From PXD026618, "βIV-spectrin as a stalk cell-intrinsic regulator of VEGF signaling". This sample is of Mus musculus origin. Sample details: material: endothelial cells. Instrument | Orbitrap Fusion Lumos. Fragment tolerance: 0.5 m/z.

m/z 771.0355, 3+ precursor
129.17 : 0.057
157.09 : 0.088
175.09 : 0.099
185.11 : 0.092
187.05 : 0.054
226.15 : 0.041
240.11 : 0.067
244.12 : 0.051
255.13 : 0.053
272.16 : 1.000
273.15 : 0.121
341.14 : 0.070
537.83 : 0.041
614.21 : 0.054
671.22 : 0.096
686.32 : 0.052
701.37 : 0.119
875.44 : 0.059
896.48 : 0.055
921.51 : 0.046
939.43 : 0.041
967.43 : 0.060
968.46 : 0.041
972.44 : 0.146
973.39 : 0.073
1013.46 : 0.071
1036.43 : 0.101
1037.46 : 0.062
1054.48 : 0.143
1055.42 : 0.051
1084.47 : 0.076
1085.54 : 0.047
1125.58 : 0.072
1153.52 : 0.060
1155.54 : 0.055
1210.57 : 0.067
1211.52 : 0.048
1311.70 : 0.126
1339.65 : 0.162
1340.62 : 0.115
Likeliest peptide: [Gln->pyro-Glu]-QQTSSRPQASVGEPSSSGLGDPR
Match confidence: 99%
Error: +0.5 ppm; Explained intensity: 78%
Interpreted peaks:
y1-H2O: 157.09
y1: 175.09
y3-H2O^2: 185.11
b2: 240.11
y2-NH3: 255.13
y2: 272.16
b3: 341.14
y6: 614.21
b6: 671.22
y7: 701.37
y9: 875.44
b8: 896.48
a9: 939.43
b9: 967.43
b9 13C: 968.46
y10: 972.44
y10 13C: 973.39
b10-H2O or y21^2: 1036.43
b10: 1054.48
b10 13C: 1055.42
y11-NH3: 1084.47
y11-NH3 13C: 1085.54
b11: 1153.52
b12: 1210.57
b12 13C: 1211.52
b13: 1339.65
b13 13C: 1340.62